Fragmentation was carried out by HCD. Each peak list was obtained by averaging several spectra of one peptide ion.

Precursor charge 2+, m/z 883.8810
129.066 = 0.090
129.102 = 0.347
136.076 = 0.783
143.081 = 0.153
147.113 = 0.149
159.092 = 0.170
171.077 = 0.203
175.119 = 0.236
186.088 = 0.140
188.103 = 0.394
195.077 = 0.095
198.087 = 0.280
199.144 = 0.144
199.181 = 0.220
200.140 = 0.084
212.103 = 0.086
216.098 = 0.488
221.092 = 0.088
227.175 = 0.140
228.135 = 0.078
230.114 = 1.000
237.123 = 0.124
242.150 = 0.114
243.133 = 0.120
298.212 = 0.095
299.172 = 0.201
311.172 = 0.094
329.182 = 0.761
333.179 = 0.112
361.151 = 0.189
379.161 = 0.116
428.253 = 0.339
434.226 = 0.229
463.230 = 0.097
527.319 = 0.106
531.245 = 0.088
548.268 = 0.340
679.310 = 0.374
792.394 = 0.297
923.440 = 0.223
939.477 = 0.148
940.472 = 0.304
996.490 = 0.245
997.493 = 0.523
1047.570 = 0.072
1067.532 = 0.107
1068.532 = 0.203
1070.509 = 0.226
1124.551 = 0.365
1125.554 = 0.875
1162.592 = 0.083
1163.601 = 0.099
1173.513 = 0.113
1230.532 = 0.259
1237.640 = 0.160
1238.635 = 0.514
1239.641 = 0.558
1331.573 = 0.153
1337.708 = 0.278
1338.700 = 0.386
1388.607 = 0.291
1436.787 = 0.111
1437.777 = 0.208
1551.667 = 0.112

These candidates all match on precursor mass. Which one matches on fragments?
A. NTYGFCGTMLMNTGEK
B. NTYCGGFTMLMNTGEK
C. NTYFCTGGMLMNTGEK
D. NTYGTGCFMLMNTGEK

NTYGTGCFMLMNTGEK, choice D. Totals of matched b and y ions: 12 for A, 11 for B, 11 for C and 15 for D.

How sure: 0.99
Peak annotations: 147.113 -> y1 | 333.179 -> y3 | 434.226 -> y4 | 548.268 -> y5 | 679.310 -> y6 | 792.394 -> y7 | 923.440 -> y8 | 1070.509 -> y9 | 1173.513 -> y10 | 1230.532 -> y11 | 1331.573 -> y12 | 1388.607 -> y13 | 1551.667 -> y14 | 216.098 -> b2 | 379.161 -> b3 | 129.102 -> y1-H2O | 531.245 -> y5-NH3 | 198.087 -> b2-H2O | 361.151 -> b3-H2O | 188.103 -> a2 | 136.076 -> Imm-Y